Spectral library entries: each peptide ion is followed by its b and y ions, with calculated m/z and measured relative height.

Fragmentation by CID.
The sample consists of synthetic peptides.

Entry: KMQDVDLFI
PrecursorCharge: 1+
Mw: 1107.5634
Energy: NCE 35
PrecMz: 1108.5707
| mass | Abundance (%) | ion |
| ---: | ---: | ---: |
| 388.2013 | 2 | b3 |
| 503.2282 | 8 | b4 |
| 602.2966 | 14 | b5 |
| 717.3236 | 26 | b6 |
| 721.3767 | 1 | y6 |
| 830.4077 | 48 | b7 |
| 849.4352 | 6 | y7 |
| 977.4761 | 100 | b8 |
| 980.4758 | 2 | y8 |

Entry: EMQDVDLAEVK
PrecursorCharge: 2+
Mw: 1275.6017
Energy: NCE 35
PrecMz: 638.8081
| mass | Abundance (%) | ion |
| ---: | ---: | ---: |
| 246.1812 | 8 | y2 |
| 261.0904 | 2 | b2 |
| 375.2238 | 14 | y3 |
| 389.1489 | 2 | b3 |
| 446.2609 | 18 | y4 |
| 504.1759 | 1 | b4 |
| 508.7666 | 17 | y9 2+ |
| 559.3450 | 13 | y5 |
| 574.2868 | 2 | y10 2+ |
| 603.2443 | 7 | b5 |
| 674.3719 | 100 | y6 |
| 718.2712 | 1 | b6 |
| 773.4404 | 16 | y7 |
| 831.3553 | 2 | b7 |
| 888.4673 | 30 | y8 |
| 902.3924 | 4 | b8 |
| 1016.5259 | 13 | y9 |
| 1031.4351 | 3 | b9 |
| 1130.5034 | 3 | b10 |

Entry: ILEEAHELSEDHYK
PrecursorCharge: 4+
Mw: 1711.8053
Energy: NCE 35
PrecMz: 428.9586
| mass | Abundance (%) | ion |
| ---: | ---: | ---: |
| 224.1212 | 2 | y3 2+ |
| 227.1754 | 12 | b2 |
| 281.6346 | 4 | y4 2+ |
| 410.1913 | 12 | y10 3+ |
| 447.2350 | 6 | y3 |
| 453.2055 | 2 | y11 3+ |
| 485.2606 | 10 | b4 |
| 496.2197 | 61 | y12 3+ |
| 533.9144 | 100 | y13 3+ |
| 579.2647 | 2 | y9 2+ |
| 614.7833 | 6 | y10 2+ |
| 679.3046 | 14 | y11 2+ |
| 691.3046 | 2 | y5 |
| 743.8259 | 6 | y12 2+ |
| 778.3366 | 2 | y6 |

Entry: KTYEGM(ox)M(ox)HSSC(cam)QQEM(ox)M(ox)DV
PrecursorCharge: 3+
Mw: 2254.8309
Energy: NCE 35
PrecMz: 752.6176
| mass | Abundance (%) | ion |
| ---: | ---: | ---: |
| 233.1132 | 4 | y2 |
| 380.1486 | 11 | y3 |
| 522.2559 | 4 | b4 |
| 527.1840 | 18 | y4 |
| 549.2231 | 2 | b9 2+ |
| 592.7392 | 5 | b10 2+ |
| 656.2266 | 11 | y5 |
| 672.7545 | 15 | b11 2+ |
| 692.2523 | 31 | y11 2+ |
| 736.7838 | 25 | b12 2+ |
| 784.2852 | 7 | y6 |
| 800.8130 | 47 | b13 2+ |
| 865.3344 | 91 | b14 2+ |
| 867.7985 | 5 | y14 2+ |
| 912.3438 | 4 | y7 |
| 938.8521 | 100 | b15 2+ |
| 1012.3698 | 73 | b16 2+ |
| 1013.8514 | 18 | y16 2+ |
| 1069.8833 | 56 | b17 2+ |
| 1072.3744 | 2 | y8 |

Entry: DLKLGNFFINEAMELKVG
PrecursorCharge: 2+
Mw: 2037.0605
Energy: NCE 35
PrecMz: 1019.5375
| mass | Abundance (%) | ion |
| ---: | ---: | ---: |
| 303.2027 | 3 | y3 |
| 357.2133 | 3 | b3 |
| 416.2867 | 7 | y4 |
| 470.2973 | 14 | b4 |
| 527.3188 | 6 | b5 |
| 545.3293 | 4 | y5 |
| 641.3617 | 6 | b6 |
| 676.3698 | 6 | y6 |
| 681.8563 | 1 | b12 2+ |
| 699.3603 | 1 | y12 2+ |
| 747.4069 | 9 | y7 |
| 784.8925 | 3 | y14 2+ |
| 788.4301 | 13 | b7 |
| 811.8978 | 7 | b14 2+ |
| 841.4346 | 12 | y15 2+ |
| 868.4398 | 17 | b15 2+ |
| 876.4495 | 13 | y8 |
| 905.4820 | 26 | y16 2+ |
| 932.4873 | 13 | b16 2+ |
| 935.4985 | 9 | b8 |
| 962.0240 | 87 | y17 2+ |
| 982.0215 | 100 | b17 2+ |
| 990.4924 | 30 | y9 |
| 1048.5826 | 13 | b9 |
| 1103.5765 | 12 | y10 |
| 1162.6255 | 7 | b10 |
| 1250.6449 | 22 | y11 |
| 1291.6681 | 9 | b11 |
| 1362.7052 | 12 | b12 |
| 1397.7134 | 10 | y12 |
| 1493.7457 | 16 | b13 |
| 1511.7562 | 7 | y13 |
| 1568.7777 | 26 | y14 |
| 1622.7883 | 19 | b14 |
| 1681.8618 | 16 | y15 |
| 1735.8723 | 28 | b15 |

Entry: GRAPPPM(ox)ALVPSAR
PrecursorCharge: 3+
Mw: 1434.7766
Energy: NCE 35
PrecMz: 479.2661
| mass | Abundance (%) | ion |
| ---: | ---: | ---: |
| 215.6241 | 4 | y4 2+ |
| 265.1583 | 2 | y5 2+ |
| 288.6663 | 3 | b6 2+ |
| 333.1881 | 1 | y3 |
| 362.1840 | 15 | b7 2+ |
| 397.7025 | 16 | b8 2+ |
| 430.2408 | 93 | y4 |
| 454.2446 | 64 | b9 2+ |
| 503.7787 | 100 | b10 2+ |
| 529.3093 | 26 | y5 |
| 611.8343 | 19 | y12 2+ |
| 642.3933 | 6 | y6 |
| 713.4304 | 9 | y7 |
| 723.3607 | 2 | b7 |
| 794.3978 | 2 | b8 |
| 1006.5502 | 1 | b10 |

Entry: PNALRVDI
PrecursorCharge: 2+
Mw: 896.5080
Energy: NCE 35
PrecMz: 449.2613
| mass | Abundance (%) | ion |
| ---: | ---: | ---: |
| 132.1019 | 3 | y1 |
| 212.1030 | 36 | b2 |
| 247.1288 | 7 | y2 |
| 276.6663 | 3 | b5 2+ |
| 283.1401 | 17 | b3 |
| 326.2005 | 3 | b6 2+ |
| 343.7134 | 10 | y6 2+ |
| 346.1973 | 3 | y3 |
| 383.7140 | 100 | b7 2+ |
| 396.2242 | 3 | b4 |
| 400.7349 | 9 | y7 2+ |
| 502.2984 | 19 | y4 |
| 552.3253 | 6 | b5 |
| 615.3824 | 34 | y5 |
| 651.3937 | 8 | b6 |
| 686.4196 | 65 | y6 |
| 766.4206 | 13 | b7 |
| 800.4625 | 35 | y7 |